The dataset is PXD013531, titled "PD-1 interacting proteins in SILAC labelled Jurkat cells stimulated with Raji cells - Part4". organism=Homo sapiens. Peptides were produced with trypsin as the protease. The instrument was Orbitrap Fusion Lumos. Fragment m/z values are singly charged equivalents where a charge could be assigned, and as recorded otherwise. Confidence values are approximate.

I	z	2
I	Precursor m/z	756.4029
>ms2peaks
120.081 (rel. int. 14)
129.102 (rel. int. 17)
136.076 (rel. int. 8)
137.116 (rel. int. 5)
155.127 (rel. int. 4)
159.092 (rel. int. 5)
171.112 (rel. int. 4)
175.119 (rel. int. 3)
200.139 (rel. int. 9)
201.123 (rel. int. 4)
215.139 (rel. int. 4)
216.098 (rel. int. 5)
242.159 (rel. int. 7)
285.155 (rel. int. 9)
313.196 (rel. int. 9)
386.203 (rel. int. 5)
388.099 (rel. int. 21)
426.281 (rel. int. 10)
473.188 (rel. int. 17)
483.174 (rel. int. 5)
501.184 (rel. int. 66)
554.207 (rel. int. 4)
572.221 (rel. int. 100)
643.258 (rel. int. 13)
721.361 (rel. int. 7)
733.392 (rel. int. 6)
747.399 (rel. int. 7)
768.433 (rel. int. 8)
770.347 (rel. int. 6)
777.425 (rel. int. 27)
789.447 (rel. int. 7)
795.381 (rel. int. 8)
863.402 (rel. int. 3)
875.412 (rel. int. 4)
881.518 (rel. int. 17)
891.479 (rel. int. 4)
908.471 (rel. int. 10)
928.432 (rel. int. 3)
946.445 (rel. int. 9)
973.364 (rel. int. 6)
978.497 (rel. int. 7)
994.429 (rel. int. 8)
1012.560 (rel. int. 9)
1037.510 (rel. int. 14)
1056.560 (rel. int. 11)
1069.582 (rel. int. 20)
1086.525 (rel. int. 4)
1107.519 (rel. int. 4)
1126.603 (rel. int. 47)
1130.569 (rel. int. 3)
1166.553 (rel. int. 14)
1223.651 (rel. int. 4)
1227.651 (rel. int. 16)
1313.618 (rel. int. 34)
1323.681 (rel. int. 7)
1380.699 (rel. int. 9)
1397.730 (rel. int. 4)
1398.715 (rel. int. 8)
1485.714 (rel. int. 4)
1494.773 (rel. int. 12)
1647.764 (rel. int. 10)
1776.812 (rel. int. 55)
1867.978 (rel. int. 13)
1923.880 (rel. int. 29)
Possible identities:
#1 IGNTGGMLDNILASK(+8) | 0.99
PTMs: a heavy SILAC label on K15; Chemical formula: C57[13C]6H110N16[15N]2O22S; Monoisotopic mass: 1510.7905 Da; Bonds covered: 12 of 14; Protein's organism: Homo sapiens; Measured neutral mass: 1510.791 Da; Order not fixed by the main ion series: D9-I11
Peaks accounted for: 137.12 -> y1-H2O, 155.13 -> y1, 171.11 -> b2, 216.10 -> int TGG, 242.16 -> y2, 285.16 -> b3, 313.20 -> y3, 386.20 -> b4, 426.28 -> y4, 747.40 -> p-H2O(2+), 768.43 -> y7, 881.52 -> y8, 1012.56 -> y9, 1069.58 -> y10, 1086.53 -> b11, 1126.60 -> y11, 1227.65 -> y12, 1323.68 -> y13-H2O, 1380.70 -> y14-H2O, 1398.72 -> y14